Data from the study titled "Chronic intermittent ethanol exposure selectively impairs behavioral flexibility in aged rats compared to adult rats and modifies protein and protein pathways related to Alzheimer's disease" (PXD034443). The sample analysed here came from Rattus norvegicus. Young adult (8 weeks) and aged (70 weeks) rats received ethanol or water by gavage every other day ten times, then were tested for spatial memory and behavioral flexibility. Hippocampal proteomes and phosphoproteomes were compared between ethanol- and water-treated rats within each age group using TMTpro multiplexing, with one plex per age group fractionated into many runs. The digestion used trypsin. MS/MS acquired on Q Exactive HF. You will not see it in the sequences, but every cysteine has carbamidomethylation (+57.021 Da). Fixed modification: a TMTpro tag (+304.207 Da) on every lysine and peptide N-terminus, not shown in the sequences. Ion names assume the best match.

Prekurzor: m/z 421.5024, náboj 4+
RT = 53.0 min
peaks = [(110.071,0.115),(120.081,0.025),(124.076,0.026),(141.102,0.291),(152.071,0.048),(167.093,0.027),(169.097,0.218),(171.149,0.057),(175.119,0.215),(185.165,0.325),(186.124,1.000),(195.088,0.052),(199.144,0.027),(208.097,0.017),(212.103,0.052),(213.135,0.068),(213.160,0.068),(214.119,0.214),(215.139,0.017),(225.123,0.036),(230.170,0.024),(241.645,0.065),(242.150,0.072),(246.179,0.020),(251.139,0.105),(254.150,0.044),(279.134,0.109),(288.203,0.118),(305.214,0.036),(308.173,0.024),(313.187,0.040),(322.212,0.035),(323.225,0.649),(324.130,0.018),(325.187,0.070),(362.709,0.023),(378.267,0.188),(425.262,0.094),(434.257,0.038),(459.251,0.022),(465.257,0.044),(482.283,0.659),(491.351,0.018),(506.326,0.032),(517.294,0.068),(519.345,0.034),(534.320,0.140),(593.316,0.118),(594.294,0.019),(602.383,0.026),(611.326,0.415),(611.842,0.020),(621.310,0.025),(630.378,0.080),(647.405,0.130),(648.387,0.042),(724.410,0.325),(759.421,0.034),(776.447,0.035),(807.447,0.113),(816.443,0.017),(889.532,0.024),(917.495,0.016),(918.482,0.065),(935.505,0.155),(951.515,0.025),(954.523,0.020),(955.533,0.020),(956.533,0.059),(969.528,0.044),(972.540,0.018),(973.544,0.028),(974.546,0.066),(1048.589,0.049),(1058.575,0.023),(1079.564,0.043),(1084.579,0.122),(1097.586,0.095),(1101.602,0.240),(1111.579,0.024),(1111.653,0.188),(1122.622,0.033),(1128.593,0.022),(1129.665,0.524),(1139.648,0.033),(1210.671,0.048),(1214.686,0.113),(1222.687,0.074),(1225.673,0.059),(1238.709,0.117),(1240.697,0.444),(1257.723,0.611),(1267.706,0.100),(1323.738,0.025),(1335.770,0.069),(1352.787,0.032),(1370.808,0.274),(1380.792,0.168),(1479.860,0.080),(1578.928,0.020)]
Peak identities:
mz,ion
482.283,y4
611.326,y5
724.410,y6
175.119,y1
935.505,y8-H2O
593.316,y5-H2O
288.203,y2
110.071,imm H
807.447,y7-H2O
425.262,y3
213.135,y3^2
241.645,y4^2
1048.589,y9-H2O
465.257,y4-NH3
305.214,tag ion
308.173,int GHL
362.709,y6^2
594.294,y5-NH3
324.130,int EGH
First choice: NVVLQTLEGHLR (99%)
Chemical formula: C68[13C]7H128N20[15N]2O21; Error: +0.3 ppm; Matched intensity: 24%; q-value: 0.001; Protein match: Flotillin-2 (Flot2, Q9Z2S9); Residues: 101-112; Taxon: Rattus norvegicus; Neutral mass: 1681.980 Da